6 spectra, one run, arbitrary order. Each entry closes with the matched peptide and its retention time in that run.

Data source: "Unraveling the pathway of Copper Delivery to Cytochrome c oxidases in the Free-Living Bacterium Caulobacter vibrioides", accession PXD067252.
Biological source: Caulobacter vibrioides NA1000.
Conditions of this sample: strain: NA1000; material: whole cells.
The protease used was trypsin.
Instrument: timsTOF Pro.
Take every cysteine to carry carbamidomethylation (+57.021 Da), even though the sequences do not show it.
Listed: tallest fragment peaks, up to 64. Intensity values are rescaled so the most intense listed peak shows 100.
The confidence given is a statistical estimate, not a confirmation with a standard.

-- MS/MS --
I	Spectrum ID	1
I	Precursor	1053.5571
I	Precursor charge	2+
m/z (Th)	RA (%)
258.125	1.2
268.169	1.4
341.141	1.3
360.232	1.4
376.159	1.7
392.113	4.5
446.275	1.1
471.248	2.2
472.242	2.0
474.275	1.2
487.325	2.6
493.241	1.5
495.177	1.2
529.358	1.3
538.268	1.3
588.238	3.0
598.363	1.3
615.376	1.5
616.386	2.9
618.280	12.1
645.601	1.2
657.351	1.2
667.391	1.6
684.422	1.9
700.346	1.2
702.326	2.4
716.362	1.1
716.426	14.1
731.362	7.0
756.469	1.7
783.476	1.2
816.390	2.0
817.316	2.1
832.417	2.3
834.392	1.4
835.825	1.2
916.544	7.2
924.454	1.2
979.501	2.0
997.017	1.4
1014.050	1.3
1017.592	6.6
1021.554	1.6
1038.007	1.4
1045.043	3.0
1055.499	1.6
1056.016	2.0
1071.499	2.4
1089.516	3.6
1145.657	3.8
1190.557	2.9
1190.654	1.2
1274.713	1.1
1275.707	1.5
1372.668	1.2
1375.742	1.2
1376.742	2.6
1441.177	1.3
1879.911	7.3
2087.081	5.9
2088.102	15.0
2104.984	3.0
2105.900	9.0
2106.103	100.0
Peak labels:
  392.113 int EDM(+15.99)
  471.248 b4+
  472.242 int LTEQ
  487.325 y4+
  598.363 y5-NH3+
  615.376 y5+
  618.280 b5+
  716.426 y6+
  731.362 b6+
  832.417 b7+
  916.544 y8+
  997.017 y17++
  1017.592 y9+
  1021.554 precursor-CH4SO++
  1045.043 precursor-NH3++
  1071.499 b9-H2O+
  1089.516 b9+
  1145.657 y10+
  1190.557 b10+
  1274.713 y11+
  1275.707 y11+ isotope
  1372.668 b12-H2O+
  1375.742 y12+
  1879.911 y16+
  2106.103 precursor+
Assignment: LIEDM(+15.99)LTEQTSITQQVLK (confident)
Eluted at 38.9 min

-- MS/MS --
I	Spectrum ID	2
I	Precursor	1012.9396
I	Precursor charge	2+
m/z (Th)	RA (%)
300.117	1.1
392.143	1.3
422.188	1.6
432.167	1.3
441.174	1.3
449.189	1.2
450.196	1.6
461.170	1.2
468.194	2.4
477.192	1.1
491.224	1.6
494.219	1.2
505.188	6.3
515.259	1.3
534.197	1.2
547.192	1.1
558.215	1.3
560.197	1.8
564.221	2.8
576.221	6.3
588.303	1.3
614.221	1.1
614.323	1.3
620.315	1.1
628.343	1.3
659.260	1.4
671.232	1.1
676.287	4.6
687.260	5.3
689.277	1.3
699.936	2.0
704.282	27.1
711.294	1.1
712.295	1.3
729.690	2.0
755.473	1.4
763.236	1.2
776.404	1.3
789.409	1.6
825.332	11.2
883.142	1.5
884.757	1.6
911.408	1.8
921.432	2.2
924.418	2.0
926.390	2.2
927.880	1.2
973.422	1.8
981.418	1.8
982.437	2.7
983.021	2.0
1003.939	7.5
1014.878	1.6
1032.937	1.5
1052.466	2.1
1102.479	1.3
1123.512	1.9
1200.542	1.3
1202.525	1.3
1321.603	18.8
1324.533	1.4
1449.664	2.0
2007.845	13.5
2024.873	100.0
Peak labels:
  432.167 y3-NH3+
  449.189 y3+
  477.192 a4+
  505.188 b4+
  547.192 y4-NH3+
  558.215 b5-H2O+
  564.221 y4+
  576.221 b5+
  676.287 a6+
  687.260 b6-NH3+
  704.282 b6+
  711.294 y5+
  825.332 y6+
  973.422 b9+
  1003.939 precursor-H2O++
  1052.466 y8+
  1123.512 y9+
  1200.542 b11+
  1321.603 y11+
  1449.664 y12+
  2024.873 precursor+
Assignment: M(+15.99)GWNAQPTAQVNFDNCR (confident)
Eluted at 32.8 min

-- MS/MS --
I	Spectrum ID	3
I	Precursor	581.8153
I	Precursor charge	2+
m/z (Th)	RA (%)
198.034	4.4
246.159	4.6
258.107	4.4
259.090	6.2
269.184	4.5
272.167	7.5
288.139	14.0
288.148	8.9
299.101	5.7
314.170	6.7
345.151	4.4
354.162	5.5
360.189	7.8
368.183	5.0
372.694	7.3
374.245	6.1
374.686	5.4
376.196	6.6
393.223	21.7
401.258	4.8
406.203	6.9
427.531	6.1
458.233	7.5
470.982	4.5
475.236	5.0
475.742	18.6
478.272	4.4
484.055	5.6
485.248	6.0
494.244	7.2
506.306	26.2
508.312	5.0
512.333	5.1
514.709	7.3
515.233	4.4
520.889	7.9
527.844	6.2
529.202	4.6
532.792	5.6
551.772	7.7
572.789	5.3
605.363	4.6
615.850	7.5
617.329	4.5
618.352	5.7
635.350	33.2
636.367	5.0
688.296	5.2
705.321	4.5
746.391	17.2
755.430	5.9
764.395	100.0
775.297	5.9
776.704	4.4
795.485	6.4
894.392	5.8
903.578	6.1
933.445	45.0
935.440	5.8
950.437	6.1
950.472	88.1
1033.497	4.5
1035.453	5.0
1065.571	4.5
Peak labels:
  246.159 y2+
  259.090 int EE
  376.196 y3-NH3+
  393.223 y3+
  475.742 y7++
  506.306 y4+
  635.350 y5+
  746.391 y6-H2O+
  764.395 y6+
  933.445 y7-NH3+
  950.472 y7+
Assignment: VLWEELFAR (confident)
Eluted at 45.1 min

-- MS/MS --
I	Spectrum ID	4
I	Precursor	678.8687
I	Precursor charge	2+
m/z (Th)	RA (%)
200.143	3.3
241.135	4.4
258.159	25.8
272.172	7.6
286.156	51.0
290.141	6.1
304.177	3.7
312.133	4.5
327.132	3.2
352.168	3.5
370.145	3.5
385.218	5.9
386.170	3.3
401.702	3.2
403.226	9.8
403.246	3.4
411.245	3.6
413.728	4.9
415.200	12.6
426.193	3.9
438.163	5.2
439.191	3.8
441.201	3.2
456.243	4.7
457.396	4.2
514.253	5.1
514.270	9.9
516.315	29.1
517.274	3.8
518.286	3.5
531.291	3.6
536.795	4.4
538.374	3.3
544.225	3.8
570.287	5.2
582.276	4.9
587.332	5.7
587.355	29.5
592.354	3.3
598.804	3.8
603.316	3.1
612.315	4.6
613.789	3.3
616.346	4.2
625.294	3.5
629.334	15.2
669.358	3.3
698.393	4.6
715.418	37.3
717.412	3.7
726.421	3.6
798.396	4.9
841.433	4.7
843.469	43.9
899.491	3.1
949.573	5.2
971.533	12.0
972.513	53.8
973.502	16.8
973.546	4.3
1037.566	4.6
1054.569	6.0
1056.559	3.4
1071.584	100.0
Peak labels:
  258.159 a2+
  286.156 b2+
  290.141 y2+
  385.218 b3+
  386.170 int EQQ
  403.226 y3+
  413.728 y7-NH3++
  415.200 int WVE
  514.270 b4+
  516.315 y4+
  587.355 y5+
  625.294 b5-NH3+
  629.334 y10++
  698.393 y6-NH3+
  715.418 y6+
  841.433 b7+
  843.469 y7+
  972.513 y8+
  1054.569 y9-NH3+
  1071.584 y9+
Assignment: VWVEQQALLDR (confident)
Eluted at 35.9 min

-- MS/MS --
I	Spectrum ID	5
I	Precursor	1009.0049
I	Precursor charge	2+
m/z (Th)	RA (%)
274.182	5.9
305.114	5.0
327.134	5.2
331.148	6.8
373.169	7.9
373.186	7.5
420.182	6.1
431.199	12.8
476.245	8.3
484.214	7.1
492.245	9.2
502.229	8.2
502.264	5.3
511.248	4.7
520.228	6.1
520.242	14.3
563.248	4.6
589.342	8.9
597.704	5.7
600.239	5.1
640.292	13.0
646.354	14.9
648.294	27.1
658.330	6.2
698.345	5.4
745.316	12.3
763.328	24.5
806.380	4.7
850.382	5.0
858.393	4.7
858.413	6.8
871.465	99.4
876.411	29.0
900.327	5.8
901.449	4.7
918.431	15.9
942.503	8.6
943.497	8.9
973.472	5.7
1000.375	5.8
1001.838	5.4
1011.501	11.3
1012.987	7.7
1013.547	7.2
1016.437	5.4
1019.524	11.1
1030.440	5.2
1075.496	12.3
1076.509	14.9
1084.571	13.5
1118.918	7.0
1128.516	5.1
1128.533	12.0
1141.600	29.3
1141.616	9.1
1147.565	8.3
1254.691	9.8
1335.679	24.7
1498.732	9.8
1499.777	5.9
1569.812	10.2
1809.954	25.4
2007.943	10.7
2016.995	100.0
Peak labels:
  274.182 y2+
  431.199 b4-H2O+
  476.245 y4+
  492.245 a5+
  502.229 b5-H2O+
  520.242 b5+
  646.354 y6+
  648.294 b6+
  745.316 b7-H2O+
  763.328 b7+
  858.393 b8-H2O+
  871.465 y8+
  876.411 b8+
  942.503 y9+
  1013.547 y10+
  1075.496 b11+
  1084.571 y11+
  1128.533 b12-H2O+
  1141.600 y12+
  1254.691 y13+
  2016.995 precursor+
Assignment: EAFTAQDIGAAAPQGLSDVR (confident)
Eluted at 37.0 min

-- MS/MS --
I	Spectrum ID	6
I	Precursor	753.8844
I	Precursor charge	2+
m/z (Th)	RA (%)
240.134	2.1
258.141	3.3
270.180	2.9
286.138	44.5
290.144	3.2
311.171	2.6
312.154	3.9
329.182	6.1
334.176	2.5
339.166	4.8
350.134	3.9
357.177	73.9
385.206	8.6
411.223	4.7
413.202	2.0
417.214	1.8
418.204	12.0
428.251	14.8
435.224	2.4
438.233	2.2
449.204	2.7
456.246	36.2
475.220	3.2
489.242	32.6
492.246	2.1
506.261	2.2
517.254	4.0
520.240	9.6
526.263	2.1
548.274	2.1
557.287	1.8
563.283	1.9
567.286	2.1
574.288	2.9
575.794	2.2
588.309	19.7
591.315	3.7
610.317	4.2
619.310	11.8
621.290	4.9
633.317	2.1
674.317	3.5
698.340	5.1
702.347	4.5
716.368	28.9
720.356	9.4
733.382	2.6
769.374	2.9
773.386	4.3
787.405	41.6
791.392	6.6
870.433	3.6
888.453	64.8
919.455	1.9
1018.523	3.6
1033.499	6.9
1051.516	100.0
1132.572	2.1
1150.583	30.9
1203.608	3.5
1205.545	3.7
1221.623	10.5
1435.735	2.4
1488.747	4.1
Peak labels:
  270.180 int VAV
  286.138 b3+
  290.144 y2+
  329.182 a4+
  334.176 int AVY
  339.166 b4-H2O+
  357.177 b4+
  385.206 int DVAV
  418.204 y3+
  428.251 a5+
  435.224 int AVYT
  438.233 b5-H2O+
  456.246 b5+
  489.242 y4+
  517.254 y9-H2O++
  526.263 y9++
  567.286 y10-NH3++
  575.794 y10++
  588.309 y5+
  591.315 a6+
  619.310 b6+
  702.347 b7-H2O+
  716.368 y6+
  720.356 b7+
  773.386 b8-H2O+
  787.405 y7+
  791.392 b8+
  888.453 y8+
  919.455 b9+
  1018.523 b10+
  1033.499 y9-H2O+
  1051.516 y9+
  1132.572 y10-H2O+
  1150.583 y10+
  1203.608 y11-H2O+
  1221.623 y11+
Assignment: ADVAVYTAQVAQDR (confident)
Eluted at 29.7 min